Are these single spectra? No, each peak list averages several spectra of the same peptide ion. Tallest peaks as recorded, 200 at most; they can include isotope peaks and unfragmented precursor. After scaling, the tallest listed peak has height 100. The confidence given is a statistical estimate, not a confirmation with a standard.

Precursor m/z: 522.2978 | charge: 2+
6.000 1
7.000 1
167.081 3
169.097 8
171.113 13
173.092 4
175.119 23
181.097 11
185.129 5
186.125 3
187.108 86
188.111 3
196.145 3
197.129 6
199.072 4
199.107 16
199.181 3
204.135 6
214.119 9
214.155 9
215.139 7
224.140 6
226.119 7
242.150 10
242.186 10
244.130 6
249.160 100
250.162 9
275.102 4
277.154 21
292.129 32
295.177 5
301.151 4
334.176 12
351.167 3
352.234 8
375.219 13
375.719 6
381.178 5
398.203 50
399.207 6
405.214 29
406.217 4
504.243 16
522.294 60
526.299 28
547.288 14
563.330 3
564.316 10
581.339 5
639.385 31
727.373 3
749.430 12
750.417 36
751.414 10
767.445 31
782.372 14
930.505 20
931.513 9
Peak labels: 187.11 = y2 +PA | 301.15 = y3 +N | 398.20 = y4 +P | 526.30 = y5 +K | 639.39 = y6 +L | 767.45 = y7 +Q | 930.51 = y8 +Y | 277.15 = b2 +IY | 405.21 = b3 +Q | 169.10 = y2-H2O | 381.18 = y4-NH3 | 750.42 = y7-NH3 | 249.16 = a2 | 522.29 = parent^2 | 214.16 = int(QL-CO) | 242.15 = int(QL) | 242.19 = int(LK) | 292.13 = int(YQ) | 188.11 = y2 M+1 | 250.16 = a2 M+1 | 399.21 = y4 M+1 | 406.22 = b3 M+1 | 751.41 = y7-NH3 M+1 | 931.51 = y8 M+1
Matches:
* IYQLKPNPA (prob. 99%)
Modified residues: none
Molecular formula: C49H78N12O13
Monoisotopic mass: 1042.5811 Da
Cleavages seen: 7 of 8
Protein: Malate synthase A (aceB, P08997)
Taxon: Escherichia coli
Order taken from the database: P8-A9

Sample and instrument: Sample source (organism): Escherichia coli. Fragmentation was done with HCD.